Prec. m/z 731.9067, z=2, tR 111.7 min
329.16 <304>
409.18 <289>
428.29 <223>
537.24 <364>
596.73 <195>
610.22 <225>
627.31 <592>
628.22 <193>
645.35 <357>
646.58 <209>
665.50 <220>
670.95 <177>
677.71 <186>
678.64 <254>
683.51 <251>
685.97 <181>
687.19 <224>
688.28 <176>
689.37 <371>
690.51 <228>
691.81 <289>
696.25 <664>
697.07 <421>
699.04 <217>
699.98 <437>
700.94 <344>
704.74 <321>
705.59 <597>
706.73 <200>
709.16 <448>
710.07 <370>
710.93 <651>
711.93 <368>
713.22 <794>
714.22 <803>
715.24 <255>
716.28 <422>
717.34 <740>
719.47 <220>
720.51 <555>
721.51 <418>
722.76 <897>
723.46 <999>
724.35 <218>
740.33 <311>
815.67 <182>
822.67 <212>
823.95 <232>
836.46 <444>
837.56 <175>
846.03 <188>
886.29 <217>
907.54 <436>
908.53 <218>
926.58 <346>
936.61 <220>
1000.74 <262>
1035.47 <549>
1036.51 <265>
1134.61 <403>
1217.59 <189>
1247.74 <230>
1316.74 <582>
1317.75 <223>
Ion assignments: 409.18 y3 | 537.24 y4 | 836.46 y6 | 907.54 y7 | 1035.47 y8 | 1134.61 y9 | 1247.74 y10 | 329.16 b3 | 428.29 b4 | 627.31 b6 | 740.33 b7 | 926.58 b8 | 1217.59 b10 | 1316.74 b11 | 610.22 b6-17 | 722.76 prec-18^2+ | 628.22 b6 isotope | 837.56 y6 isotope | 1317.75 b11 isotope
Possible identities:
- (cam)-SAIVQALWQYVK (0.65)
Measured neutral mass: 1461.799 Da

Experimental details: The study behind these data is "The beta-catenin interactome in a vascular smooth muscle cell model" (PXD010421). Sample from Rattus norvegicus. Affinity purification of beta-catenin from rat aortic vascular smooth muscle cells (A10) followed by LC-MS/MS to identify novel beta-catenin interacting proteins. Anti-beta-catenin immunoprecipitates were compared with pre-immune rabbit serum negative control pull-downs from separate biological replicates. The sample: strain: A10 (ATCC CRL-1476); material: aortic vascular smooth muscle cells; medium: high glucose DMEM with 10% fetal bovine serum; treatment: rabbit serum control pull-down; extract: immunoprecipitate eluate. Proteolysis: trypsin. Note that the data were acquired on LTQ Orbitrap Elite with CID fragmentation. MS2 resolution: low (0.5 m/z tolerance).